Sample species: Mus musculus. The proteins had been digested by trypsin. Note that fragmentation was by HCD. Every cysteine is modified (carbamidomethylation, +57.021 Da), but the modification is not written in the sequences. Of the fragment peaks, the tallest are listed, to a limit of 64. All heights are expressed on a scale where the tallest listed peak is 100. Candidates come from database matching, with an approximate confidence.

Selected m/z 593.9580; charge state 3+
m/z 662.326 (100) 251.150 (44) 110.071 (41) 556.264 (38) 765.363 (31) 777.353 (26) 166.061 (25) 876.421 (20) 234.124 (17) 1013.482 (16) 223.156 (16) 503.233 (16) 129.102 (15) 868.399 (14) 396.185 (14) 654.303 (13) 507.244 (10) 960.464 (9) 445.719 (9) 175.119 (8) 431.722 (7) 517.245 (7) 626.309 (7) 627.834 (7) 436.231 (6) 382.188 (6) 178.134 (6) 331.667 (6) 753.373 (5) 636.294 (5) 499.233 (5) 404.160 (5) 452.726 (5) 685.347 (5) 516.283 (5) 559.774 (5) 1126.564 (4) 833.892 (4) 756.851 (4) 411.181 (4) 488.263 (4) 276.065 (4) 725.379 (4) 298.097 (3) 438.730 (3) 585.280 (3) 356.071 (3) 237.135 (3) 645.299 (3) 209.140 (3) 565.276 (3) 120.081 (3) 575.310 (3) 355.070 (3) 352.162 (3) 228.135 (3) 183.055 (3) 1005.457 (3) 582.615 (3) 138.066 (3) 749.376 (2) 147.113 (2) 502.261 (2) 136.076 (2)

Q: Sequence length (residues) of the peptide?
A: 14 residues long.

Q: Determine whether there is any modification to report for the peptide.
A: Modifications to report: none.

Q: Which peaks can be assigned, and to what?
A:
110.071,Imm-H
120.081,Imm-F
175.119,y1
209.140,int HV-CO
223.156,a2
237.135,int HV
251.150,b2
276.065,int CD
298.097,int HC
331.667,y5^2
352.162,int HVD
404.160,int CDK
411.181,b3
436.231,y3
452.726,b7^2
502.261,b8^2
507.244,y8^2
517.245,int CDKL
556.264,y13^3
559.774,b9^2
565.276,y4
626.309,a5
627.834,y10^2
636.294,b5-H2O
645.299,y5-NH3
654.303,b5
662.326,y5
685.347,y11^2
749.376,b6-H2O
756.851,y12-NH3^2
765.363,y12^2
777.353,y6
833.892,y13^2
876.421,y7
1013.482,y8
1126.564,y9

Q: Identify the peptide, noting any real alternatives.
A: LHCDKLHVDPENFR (99%)